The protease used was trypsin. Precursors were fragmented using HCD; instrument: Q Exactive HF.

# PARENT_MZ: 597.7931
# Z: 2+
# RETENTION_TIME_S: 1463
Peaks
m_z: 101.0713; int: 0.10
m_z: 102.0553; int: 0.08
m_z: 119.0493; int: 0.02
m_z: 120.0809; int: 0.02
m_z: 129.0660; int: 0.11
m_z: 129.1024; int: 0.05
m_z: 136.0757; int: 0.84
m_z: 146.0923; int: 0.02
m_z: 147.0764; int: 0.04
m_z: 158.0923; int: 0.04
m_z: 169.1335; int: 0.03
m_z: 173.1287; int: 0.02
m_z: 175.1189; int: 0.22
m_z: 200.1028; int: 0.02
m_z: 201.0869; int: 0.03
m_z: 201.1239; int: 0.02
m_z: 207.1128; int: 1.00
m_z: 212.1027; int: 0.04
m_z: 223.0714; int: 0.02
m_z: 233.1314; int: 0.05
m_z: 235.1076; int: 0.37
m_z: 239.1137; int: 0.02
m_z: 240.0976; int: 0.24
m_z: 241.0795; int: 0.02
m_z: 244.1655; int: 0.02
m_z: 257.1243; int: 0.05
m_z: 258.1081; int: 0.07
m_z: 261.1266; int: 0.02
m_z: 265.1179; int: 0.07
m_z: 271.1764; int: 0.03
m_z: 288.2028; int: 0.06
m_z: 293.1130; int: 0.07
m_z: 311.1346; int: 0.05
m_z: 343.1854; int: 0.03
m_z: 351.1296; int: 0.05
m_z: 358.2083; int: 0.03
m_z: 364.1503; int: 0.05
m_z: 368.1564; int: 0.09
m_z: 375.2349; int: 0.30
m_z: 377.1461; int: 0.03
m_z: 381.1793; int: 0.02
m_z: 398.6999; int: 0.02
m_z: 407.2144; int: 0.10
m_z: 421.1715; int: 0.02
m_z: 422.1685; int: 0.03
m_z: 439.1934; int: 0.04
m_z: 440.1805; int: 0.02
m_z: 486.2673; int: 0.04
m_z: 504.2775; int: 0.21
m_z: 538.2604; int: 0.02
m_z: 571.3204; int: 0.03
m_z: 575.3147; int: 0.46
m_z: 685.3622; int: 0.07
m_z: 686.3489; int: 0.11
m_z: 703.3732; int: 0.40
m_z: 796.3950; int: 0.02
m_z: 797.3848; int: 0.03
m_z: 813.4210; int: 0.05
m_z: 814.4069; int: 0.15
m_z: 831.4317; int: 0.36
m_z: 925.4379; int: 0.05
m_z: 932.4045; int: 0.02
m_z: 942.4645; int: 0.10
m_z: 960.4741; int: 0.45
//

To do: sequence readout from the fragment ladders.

For the precursor at m/z 597.7931 in charge state 2+, the neutral mass is 1193.572 Da.

y-ion ladder, read starting at the C-terminus, from H2O plus a proton (19.018):
y1 175.1189: +156.1011 = R
y2 288.2028: +113.0839 = L/I
y3 375.2349: +87.0321 = S
y4 504.2775: +129.0426 = E
y5 575.3147: +71.0372 = A
y6 703.3732: +128.0585 = Q
y7 831.4317: +128.0585 = Q
y8 960.4741: +129.0424 = E
How far from the last y ion to MH+? 234.10 = a gap (could be A + Y, or F + S, or H + P, in either order)

b series from the N-terminal end, starting value H+ (1.007):
b2 235.1076: +234.1003 = a gap (could be A + Y, or F + S, or H + P, in either order)
b3 364.1503: +129.0427 = E

Result: <234.1003>EQQAESLR, incomplete where a mass is shown. L stands for leucine or isoleucine, which have the same mass.

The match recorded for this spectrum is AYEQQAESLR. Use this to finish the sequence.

234.1003 Da is AY, whose residues add up to 234.100.
The whole peptide comes to 1193.568 Da, against 1193.572 measured.

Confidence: 99%
Peaks accounted for: a(2) at 207.1128, imm. Y at 136.0757, y(5) at 575.3147, y(8) at 960.4741, y(6) at 703.3732, b(2) at 235.1076, y(7) at 831.4317, y(3) at 375.2349, internal EQ-H2O at 240.0976, y(1) at 175.1189, y(4) at 504.2775, y(7)-NH3 at 814.4069, y(6)-NH3 at 686.3489, imm. Q at 101.0713, y(8)-H2O at 942.4645, y(7)-H2O^2 at 407.2144, imm. E at 102.0553, internal YE at 293.1130, y(6)-H2O at 685.3622, internal YE-CO at 265.1179, internal EQ at 258.1081, y(2) at 288.2028, b(3) at 364.1503, y(7)-H2O at 813.4210, internal QQ at 257.1243, y(4)-H2O at 486.2673, y(1)-NH3 at 158.0923, y(3)-NH3 at 358.2083, internal AE at 201.0869, y(6)-H2O^2 at 343.1854, y(2)-NH3 at 271.1764, internal YEQ at 421.1715, internal QA at 200.1028, internal SL-CO at 173.1287, internal SL at 201.1239